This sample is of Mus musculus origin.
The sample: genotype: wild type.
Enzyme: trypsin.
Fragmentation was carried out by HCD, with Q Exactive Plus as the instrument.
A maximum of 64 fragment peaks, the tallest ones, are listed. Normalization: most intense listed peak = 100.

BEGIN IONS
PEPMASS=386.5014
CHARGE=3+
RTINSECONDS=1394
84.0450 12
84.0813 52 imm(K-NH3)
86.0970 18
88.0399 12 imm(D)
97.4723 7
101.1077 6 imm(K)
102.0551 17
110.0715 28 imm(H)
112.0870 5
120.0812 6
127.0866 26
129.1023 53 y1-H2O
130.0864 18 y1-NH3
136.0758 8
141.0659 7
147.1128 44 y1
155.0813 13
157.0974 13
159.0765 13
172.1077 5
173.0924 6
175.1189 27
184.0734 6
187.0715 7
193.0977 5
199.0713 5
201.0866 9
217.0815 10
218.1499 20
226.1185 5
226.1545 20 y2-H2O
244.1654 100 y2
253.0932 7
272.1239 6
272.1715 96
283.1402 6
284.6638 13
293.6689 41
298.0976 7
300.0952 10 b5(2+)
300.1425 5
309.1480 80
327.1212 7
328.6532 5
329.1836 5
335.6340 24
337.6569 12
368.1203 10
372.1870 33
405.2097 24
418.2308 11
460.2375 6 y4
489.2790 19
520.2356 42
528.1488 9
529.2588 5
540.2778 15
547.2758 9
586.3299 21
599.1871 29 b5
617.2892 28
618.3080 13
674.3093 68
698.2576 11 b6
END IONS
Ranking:
1. AC[+57.0215]HDDVTDPK (90%)
Modifications: carbamidomethylation on C2; Molecular formula: C46H72N14O19S; Monoisotopic mass: 1156.4819 Da; Error: +0.4 ppm; Intensity explained: 31%; Bonds covered: 4 of 9; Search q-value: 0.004; Species: Mus musculus; Observed mass: 1156.482 Da